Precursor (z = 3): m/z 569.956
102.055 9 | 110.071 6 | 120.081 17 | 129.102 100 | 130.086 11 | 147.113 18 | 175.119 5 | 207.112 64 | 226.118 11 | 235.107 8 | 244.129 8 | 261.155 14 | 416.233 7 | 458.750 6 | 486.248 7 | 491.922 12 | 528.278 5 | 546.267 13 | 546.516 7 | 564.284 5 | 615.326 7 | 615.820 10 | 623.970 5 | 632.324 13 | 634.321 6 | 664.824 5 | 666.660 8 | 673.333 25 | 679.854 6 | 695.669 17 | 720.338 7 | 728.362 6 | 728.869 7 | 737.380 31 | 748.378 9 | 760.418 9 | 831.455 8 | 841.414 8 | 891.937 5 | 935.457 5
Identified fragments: 102.06 -> imm. E | 120.08 -> imm. F | 129.10 -> y(1)-H2O | 130.09 -> y(1)-NH3 | 147.11 -> y(1) | 207.11 -> a(2) | 235.11 -> b(2) | 244.13 -> y(2)-NH3 | 261.16 -> y(2) | 416.23 -> y(7) 2+ | 491.92 -> y(13) 3+ | 564.28 -> precursor-NH3 3+ | 615.82 -> y(11) 2+ | 632.32 -> y(5) | 634.32 -> b(6) | 664.82 -> y(12)-NH3 2+ | 673.33 -> y(12) 2+ | 728.87 -> y(13)-NH3 2+ | 737.38 -> y(13) 2+ | 760.42 -> y(6) | 831.46 -> y(7)
Assignment: SFKDGVNEAKEEINK
Confidence in the match: 0.99
Elemental formula: C73H118N20O27
Bonds covered: 9 of 14
Precursor neutral mass: 1706.846 Da
Residues the ladder does not order: S1-F2, G5-V6, N7-E8, E11-I13

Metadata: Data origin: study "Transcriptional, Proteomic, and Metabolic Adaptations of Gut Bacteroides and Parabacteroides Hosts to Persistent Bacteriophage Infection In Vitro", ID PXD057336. The sample was digested using trypsin. The measurements used Orbitrap Exploris 480 as the mass spectrometer and HCD for fragmentation.